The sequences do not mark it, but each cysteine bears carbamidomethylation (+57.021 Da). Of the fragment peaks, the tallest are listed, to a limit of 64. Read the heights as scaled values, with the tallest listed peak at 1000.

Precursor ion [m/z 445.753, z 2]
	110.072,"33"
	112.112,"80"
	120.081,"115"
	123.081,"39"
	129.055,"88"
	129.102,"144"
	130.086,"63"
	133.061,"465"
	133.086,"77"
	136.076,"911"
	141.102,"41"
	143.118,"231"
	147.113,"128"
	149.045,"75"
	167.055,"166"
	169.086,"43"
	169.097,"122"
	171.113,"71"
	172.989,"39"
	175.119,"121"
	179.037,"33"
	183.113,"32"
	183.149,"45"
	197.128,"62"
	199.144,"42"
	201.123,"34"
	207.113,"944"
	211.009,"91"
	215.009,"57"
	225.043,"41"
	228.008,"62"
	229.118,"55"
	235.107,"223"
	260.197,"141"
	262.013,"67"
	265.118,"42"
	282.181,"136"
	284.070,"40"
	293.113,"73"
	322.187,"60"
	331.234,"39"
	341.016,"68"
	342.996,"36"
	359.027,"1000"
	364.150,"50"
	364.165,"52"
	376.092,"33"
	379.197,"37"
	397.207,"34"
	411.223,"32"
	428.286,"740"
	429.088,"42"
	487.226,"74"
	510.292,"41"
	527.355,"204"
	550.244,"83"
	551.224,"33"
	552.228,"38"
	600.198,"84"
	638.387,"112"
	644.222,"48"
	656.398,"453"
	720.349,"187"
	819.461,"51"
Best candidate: AYEVPALK
Posterior probability: 0.99
Chemical formula: C42H67N9O12
Calculated monoisotopic mass: 889.4909 Da
Explained intensity: 54%
Cleavages seen: 7 of 7
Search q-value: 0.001
Fragment ions:
| m/z | ion |
|---|---|
| 207.113 | a2 |
| 136.076 | immonium Y |
| 428.286 | y4 |
| 656.398 | y6 |
| 235.107 | b2 |
| 527.355 | y5 |
| 129.102 | y1-H2O |
| 260.197 | y2 |
| 282.181 | internal-PAL |
| 147.113 | y1 |
| 169.097 | internal-PA |
| 638.387 | y6-H2O |
| 293.113 | internal-YE |
| 130.086 | y1-NH3 |
| 197.128 | internal-VP |
| 229.118 | internal-EV |
| 819.461 | y7 |
| 364.150 | b3 |
| 265.118 | internal-YE-CO |
| 141.102 | internal-PA-CO |
| 331.234 | y3 |
| 201.123 | internal-EV-CO |
| 397.207 | internal-EVPA |

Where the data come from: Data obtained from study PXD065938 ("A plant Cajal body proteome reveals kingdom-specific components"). Sample source (organism): Nicotiana benthamiana. The sample: material: leaf; extract: streptavidin-enriched biotinylated proteins; treatment: biotin labelling; method: Q Exactive HF, top7; pooled peak list. The peptides come from proteins digested with trypsin. Where isotope peaks gave a fragment's charge, it was converted to its singly charged m/z.